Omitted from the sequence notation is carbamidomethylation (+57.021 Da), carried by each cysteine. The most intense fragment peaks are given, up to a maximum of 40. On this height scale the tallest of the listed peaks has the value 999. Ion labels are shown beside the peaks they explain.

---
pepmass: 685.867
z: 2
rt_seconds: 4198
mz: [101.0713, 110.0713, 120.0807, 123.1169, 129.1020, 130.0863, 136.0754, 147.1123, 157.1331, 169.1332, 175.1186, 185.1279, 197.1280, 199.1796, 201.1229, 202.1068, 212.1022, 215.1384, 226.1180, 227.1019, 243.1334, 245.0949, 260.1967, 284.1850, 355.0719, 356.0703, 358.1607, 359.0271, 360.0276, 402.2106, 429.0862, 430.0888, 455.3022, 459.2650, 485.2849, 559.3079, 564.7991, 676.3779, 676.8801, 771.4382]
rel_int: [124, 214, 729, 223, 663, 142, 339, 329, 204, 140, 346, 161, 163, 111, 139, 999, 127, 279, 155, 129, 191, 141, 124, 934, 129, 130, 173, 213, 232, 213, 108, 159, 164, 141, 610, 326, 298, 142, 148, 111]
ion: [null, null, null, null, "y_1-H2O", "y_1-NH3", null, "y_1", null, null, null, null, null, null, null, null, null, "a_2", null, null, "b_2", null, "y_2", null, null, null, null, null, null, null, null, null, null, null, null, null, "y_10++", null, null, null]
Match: LEPM(ox)IAPDLDLK (90%)
Mods: oxidation on M4 | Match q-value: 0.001 | Protein: SEC23-interacting protein (Sec23ip, Q6NZC7)

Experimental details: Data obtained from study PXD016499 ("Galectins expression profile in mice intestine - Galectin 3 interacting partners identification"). Derived from Mus musculus. The sample: strain: C57BL/6; material: jejunum enterocytes. Protease for the digest: trypsin. Precursor fragmentation: HCD.